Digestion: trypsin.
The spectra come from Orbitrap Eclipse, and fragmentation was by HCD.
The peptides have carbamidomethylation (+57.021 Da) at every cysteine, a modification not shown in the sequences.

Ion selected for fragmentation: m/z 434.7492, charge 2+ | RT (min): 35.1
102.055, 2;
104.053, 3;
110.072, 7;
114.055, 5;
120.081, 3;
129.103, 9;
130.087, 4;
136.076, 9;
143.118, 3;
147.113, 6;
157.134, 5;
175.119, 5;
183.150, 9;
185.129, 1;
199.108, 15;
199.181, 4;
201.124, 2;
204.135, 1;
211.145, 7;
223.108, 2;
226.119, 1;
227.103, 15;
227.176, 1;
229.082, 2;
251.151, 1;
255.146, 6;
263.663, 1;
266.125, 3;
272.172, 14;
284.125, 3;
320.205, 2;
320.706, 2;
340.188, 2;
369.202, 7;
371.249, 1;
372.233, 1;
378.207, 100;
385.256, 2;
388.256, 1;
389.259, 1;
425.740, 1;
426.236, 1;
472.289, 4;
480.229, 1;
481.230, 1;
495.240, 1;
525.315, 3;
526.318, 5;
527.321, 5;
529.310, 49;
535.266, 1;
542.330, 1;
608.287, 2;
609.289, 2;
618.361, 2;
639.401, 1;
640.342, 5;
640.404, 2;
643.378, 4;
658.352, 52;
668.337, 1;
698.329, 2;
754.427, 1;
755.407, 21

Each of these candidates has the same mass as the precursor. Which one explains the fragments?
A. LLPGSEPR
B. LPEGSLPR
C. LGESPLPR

Answer: B, LPEGSLPR. Matched fragment ions of the b and y series: 5 for A, 10 for B and 5 for C.

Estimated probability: 0.99
Interpreted peaks: y_1 = 175.119 | y_2 = 272.172 | y_3 = 385.256 | y_4 = 472.289 | y_5 = 529.310 | y_6 = 658.352 | y_7 = 755.407 | y_7++ = 378.207 | b_2 = 211.145 | b_3 = 340.188 | y_2-NH3 = 255.146 | y_6-H2O = 640.342 | y_7-H2O++ = 369.202 | a_2 = 183.150 | precursor-H2O++ = 425.740 | precursor-NH3++ = 426.236 | int(PE-CO) = 199.108 | int(SL) = 201.124 | int(PE) = 227.103 | int(PEG) = 284.125 | Imm-E = 102.055